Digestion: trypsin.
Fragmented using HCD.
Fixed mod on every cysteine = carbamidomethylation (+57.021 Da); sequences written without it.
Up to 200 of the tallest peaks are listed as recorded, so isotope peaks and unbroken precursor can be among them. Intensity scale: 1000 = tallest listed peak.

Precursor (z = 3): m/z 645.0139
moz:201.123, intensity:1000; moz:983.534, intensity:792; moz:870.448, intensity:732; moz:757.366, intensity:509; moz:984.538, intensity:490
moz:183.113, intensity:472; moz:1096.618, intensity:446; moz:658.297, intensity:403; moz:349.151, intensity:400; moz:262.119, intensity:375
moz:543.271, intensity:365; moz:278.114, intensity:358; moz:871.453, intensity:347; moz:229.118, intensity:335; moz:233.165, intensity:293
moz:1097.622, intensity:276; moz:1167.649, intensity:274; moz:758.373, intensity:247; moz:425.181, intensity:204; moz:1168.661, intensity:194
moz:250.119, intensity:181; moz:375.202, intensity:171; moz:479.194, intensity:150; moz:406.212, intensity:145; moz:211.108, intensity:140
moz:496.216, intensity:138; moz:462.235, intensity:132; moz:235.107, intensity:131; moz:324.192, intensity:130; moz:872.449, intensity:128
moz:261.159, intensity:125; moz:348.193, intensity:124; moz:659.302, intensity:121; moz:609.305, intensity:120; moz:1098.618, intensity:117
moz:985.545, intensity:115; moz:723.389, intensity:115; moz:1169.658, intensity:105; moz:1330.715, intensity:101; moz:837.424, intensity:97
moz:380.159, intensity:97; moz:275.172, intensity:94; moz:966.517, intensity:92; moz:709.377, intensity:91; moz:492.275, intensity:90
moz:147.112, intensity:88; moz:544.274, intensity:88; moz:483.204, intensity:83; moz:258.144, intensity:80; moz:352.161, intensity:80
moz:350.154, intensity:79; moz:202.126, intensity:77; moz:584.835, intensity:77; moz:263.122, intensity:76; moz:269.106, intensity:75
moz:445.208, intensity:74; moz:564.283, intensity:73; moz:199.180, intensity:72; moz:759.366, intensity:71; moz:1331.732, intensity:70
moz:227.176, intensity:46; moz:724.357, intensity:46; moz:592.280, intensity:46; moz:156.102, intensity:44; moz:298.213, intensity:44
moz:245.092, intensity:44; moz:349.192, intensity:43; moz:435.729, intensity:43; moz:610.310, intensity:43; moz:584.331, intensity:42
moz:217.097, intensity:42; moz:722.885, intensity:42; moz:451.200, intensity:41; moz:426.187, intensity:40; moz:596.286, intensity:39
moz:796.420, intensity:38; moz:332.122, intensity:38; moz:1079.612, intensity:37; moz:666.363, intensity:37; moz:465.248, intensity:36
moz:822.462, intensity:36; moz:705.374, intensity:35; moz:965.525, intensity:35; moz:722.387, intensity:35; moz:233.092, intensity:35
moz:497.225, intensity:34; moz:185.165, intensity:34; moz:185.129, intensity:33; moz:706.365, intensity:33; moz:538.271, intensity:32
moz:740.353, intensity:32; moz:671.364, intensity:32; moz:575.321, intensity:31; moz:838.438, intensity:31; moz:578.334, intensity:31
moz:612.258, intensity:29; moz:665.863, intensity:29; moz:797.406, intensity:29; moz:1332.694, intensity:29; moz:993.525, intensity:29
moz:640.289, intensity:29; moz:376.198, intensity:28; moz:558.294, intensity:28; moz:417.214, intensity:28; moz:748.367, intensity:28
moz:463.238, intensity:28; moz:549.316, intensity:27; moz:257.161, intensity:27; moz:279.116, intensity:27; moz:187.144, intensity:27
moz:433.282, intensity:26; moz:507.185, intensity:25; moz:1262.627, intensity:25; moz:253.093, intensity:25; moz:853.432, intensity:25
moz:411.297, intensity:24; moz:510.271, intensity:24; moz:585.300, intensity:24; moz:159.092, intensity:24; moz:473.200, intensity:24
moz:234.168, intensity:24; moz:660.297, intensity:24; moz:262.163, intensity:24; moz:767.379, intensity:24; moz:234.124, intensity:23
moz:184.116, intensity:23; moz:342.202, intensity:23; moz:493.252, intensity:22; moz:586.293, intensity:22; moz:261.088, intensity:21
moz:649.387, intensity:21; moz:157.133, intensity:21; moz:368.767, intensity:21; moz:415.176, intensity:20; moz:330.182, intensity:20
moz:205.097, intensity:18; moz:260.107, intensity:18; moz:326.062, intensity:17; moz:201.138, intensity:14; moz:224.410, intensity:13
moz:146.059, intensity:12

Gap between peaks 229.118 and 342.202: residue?
Here the gap is 113.084, a match for leucine or isoleucine (L/I) with its residue mass of 113.084.

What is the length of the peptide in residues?
A total of 16 residues.

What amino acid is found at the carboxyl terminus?
Lysine (K)

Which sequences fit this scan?
EVLFNYAILLVDHMQK
Match confidence: 99%
Competing matches: none close

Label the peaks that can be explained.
[(201.123, "a2"), (983.534, "y8"), (870.448, "y7"), (757.366, "y6"), (984.538, "y8 isotope"), (1096.618, "y9"), (658.297, "y5"), (349.151, "int. NYA"), (262.119, "int. FN"), (543.271, "y4"), (278.114, "int. NY"), (871.453, "y7 isotope"), (229.118, "b2"), (233.165, "int. LF-CO"), (1097.622, "y9 isotope"), (1167.649, "y10"), (758.373, "y6 isotope"), (425.181, "int. FNY"), (1168.661, "y10 isotope"), (250.119, "int. NY-CO"), (375.202, "int. LFN"), (406.212, "y3"), (211.108, "b2-H2O"), (496.216, "int. FNYA"), (462.235, "int. NYAI"), (235.107, "int. YA"), (324.192, "b3-H2O"), (872.449, "y7 2nd isotope"), (261.159, "int. LF"), (348.193, "int. YAI"), (659.302, "y5 isotope"), (1098.618, "y9 2nd isotope"), (985.545, "y8 2nd isotope"), (1169.658, "y10 2nd isotope"), (1330.715, "y11"), (275.172, "y2"), (492.275, "y8++"), (147.112, "y1"), (544.274, "y4 isotope"), (483.204, "int. VDHM"), (258.144, "y2-NH3"), (352.161, "int. VDH"), (350.154, "int. NYA isotope"), (202.126, "a2 isotope"), (263.122, "int. FN isotope"), (269.106, "int. HM"), (199.180, "int. IL-CO"), (227.176, "int. IL"), (298.213, "int. AIL"), (435.729, "y7++"), (584.331, "y10++"), (722.885, "y12++"), (426.187, "int. FNY isotope"), (796.420, "y13++"), (666.363, "y11++ isotope"), (465.248, "int. LVDH"), (965.525, "y8-H2O"), (185.129, "int. AI"), (575.321, "y10-H2O++"), (665.863, "y11++"), (640.289, "y5-H2O"), (748.367, "b6-H2O"), (463.238, "int. NYAI isotope"), (257.161, "y2-H2O"), (279.116, "int. NY isotope"), (253.093, "int. DH"), (853.432, "y7-NH3"), (411.297, "int. AILL"), (585.300, "b5-H2O"), (234.168, "int. LF-CO isotope"), (262.163, "int. LF isotope"), (234.124, "int. FN-CO"), (342.202, "b3"), (586.293, "b5-NH3"), (157.133, "int. AI-CO"), (260.107, "int. MQ")]

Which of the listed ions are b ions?
b2 and b3.

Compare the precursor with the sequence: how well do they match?
m/z (calc) = 645.0132; error = +1.0 ppm.